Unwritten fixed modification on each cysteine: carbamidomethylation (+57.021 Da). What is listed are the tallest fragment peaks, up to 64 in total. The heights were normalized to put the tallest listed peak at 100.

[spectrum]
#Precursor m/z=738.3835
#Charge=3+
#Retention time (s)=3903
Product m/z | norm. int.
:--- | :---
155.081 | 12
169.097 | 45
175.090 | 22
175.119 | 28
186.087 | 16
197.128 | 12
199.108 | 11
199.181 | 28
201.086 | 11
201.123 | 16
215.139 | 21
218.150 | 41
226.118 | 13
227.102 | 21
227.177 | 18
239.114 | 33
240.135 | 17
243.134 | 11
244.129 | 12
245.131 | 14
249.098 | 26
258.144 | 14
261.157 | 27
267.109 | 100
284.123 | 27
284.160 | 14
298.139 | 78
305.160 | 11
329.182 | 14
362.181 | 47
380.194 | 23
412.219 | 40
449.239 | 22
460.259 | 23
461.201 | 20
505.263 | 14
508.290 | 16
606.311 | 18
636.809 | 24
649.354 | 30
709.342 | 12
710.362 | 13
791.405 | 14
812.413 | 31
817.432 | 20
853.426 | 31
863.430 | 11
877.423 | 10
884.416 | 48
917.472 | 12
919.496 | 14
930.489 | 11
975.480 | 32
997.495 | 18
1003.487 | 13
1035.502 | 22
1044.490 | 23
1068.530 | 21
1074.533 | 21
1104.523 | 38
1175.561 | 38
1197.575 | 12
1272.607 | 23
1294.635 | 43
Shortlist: {"HELKPGEKPEAIFMTSAEAK": "firm"}
Molecular formula: C98H157N25O31S | Theoretical neutral mass: 2212.1198 Da | Cleavages seen: 12 of 19 | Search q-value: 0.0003 | Precursor neutral mass: 2212.129 Da | Stretches of unproven order: H1-E2, P5-E7, F13-M14, S16-E18, A19-K20
Assignments: y2-NH3 201.123, y2 218.150, a2 239.114, y5-H2O²⁺ 244.129, b2-H2O 249.098, b2 267.109, internal PGE 284.123, internal PEA 298.139, y3-H2O 329.182, b3-H2O 362.181, b3 380.194, internal KPGE 412.219, b8²⁺ 460.259, y5 505.263, b4 508.290, y6 606.311, b7 791.405, y16²⁺ 853.426, y8 884.416, y17²⁺ 917.472, b8 919.496, y9 997.495, y10 1068.530, y11 1197.575, y12 1294.635

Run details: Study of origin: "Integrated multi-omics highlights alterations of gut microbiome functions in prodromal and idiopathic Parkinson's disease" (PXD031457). Conditions of this sample: organism: human gut metagenome; material: feces. Digestion enzyme: trypsin. Acquisition was done on Q Exactive HF.